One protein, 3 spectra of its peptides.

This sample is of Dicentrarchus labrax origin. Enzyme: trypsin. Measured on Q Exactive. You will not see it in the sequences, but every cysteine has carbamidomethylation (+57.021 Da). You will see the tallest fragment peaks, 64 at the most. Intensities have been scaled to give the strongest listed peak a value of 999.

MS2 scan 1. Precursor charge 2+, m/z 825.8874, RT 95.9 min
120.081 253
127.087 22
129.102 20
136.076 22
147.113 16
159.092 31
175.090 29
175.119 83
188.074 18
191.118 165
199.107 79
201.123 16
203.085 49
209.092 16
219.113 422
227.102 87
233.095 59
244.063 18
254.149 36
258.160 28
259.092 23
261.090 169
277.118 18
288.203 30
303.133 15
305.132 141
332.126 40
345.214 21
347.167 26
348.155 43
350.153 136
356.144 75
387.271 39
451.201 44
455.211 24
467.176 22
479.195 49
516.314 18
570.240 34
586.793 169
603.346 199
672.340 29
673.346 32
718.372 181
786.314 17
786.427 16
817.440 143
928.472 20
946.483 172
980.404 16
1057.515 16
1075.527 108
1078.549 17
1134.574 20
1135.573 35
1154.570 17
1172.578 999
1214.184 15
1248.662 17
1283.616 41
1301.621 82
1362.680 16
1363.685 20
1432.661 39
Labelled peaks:
* 175.119 = y1 +R
* 288.203 = y2 +L
* 387.271 = y3 +V
* 516.314 = y4 +E
* 603.346 = y5 +S
* 718.372 = y6 +D
* 817.440 = y7 +V
* 946.483 = y8 +E
* 1075.527 = y9 +E
* 1172.578 = y10 +P
* 586.793 = y10++
* 1301.621 = y11 +E
* 1432.661 = y12 +M
* 219.113 = b2 +FA
* 350.153 = b3 +M
* 479.195 = b4 +E
* 928.472 = y8-H2O
* 1057.515 = y9-H2O
* 1154.570 = y10-H2O
* 1283.616 = y11-H2O
* 191.118 = a2
* 451.201 = a4
* 175.090 = int(AM-CO)
* 199.107 = int(EP-CO)
* 203.085 = int(AM)
* 209.092 = int(EP-H2O)
* 227.102 = int(EP)
* 233.095 = int(ME-CO)
* 259.092 = int(EE)
* 261.090 = int(ME)
* 332.126 = int(AME)
* 356.144 = int(EPE)
* 455.211 = int(PEEV)
* 570.240 = int(PEEVD)
* 120.081 = immonium F
Peptide: FAMEPEEVDSEVLR, secure

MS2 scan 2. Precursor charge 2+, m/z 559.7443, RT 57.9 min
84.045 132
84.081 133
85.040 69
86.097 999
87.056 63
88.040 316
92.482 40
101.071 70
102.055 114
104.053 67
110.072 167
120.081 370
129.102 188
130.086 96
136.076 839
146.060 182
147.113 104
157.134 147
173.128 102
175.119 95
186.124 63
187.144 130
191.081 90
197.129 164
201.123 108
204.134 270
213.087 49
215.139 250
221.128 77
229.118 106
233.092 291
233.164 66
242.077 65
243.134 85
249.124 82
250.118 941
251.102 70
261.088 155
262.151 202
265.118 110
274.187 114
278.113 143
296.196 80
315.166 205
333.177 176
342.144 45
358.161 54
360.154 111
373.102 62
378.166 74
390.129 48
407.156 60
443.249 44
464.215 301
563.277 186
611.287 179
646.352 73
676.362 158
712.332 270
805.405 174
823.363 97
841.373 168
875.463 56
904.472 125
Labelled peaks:
* 147.113 = y1 +K
* 204.134 = y2 +G
* 333.177 = y3 +E
* 464.215 = y4 +M
* 611.287 = y5 +F
* 712.332 = y6 +T
* 841.373 = y7 +E
* 278.113 = b2 +NY
* 407.156 = b3 +E
* 129.102 = y1-H2O
* 130.086 = y1-NH3
* 186.124 = y2-H2O
* 315.166 = y3-H2O
* 823.363 = y7-H2O
* 261.088 = b2-NH3
* 390.129 = b3-NH3
* 87.056 = a1
* 250.118 = a2
* 221.128 = int(TF-CO)
* 249.124 = int(TF)
* 360.154 = int(ETF-H2O)
* 378.166 = int(ETF)
* 84.045 = immonium E-H2O
* 84.081 = immonium K-NH3
* 102.055 = immonium E
* 104.053 = immonium M
* 120.081 = immonium F
* 136.076 = immonium Y
Peptide: NYETFMEGK, secure

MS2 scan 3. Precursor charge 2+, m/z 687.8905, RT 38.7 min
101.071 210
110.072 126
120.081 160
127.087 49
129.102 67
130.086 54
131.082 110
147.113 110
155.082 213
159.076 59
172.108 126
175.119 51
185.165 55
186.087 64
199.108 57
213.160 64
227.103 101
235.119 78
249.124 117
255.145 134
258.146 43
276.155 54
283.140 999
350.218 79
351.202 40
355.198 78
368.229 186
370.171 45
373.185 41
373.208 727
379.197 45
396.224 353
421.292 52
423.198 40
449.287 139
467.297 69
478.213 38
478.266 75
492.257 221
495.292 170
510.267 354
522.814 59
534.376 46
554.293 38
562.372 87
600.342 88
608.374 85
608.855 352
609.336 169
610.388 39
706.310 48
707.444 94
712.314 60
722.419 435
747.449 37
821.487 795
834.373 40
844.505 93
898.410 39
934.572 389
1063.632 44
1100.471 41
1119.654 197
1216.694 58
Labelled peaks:
* 147.113 = y1 +K
* 276.155 = y2 +E
* 373.208 = y3 +P
* 510.267 = y4 +H
* 609.336 = y5 +V
* 722.419 = y6 +I
* 821.487 = y7 +V
* 934.572 = y8 +I
* 1119.654 = y10 +GQ
* 1216.694 = y11 +P
* 608.855 = y11++
* 159.076 = b2 +AS
* 554.293 = b6
* 129.102 = y1-H2O
* 130.086 = y1-NH3
* 258.146 = y2-H2O
* 355.198 = y3-H2O
* 492.257 = y4-H2O
* 522.814 = y9-H2O++
* 600.342 = y11-NH3++
* 423.198 = b5-H2O
* 131.082 = a2
* 127.087 = int(PG-CO)
* 155.082 = int(PG)
* 185.165 = int(IV-CO)
* 186.087 = int(GQ)
* 199.108 = int(PE-CO)
* 213.160 = int(IV)
* 227.103 = int(PE)
* 235.119 = int(HP)
* 283.140 = int(PGQ)
* 350.218 = int(IVH)
* 370.171 = int(SPGQ)
* 396.224 = int(PGQI)
* 449.287 = int(VIVH)
* 495.292 = int(PGQIV)
* 608.374 = int(PGQIVI)
* 101.071 = immonium Q
* 110.072 = immonium H
Peptide: ASPGQIVIVHPEK, secure
Probably co-isolated: FEDSSVAYSEDK, 2+, precursor 688.79. Ions: y4 478.213, y6 712.314, y8 898.410, y10 1100.471

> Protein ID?
Protein disulfide-isomerase A4 (PDIA4, E6ZII6).

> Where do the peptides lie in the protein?
NYETFMEGK (69-77), ASPGQIVIVHPEK (348-360), FAMEPEEVDSEVLR (484-497).

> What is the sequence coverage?
A total of 36 of 643 residues (6%).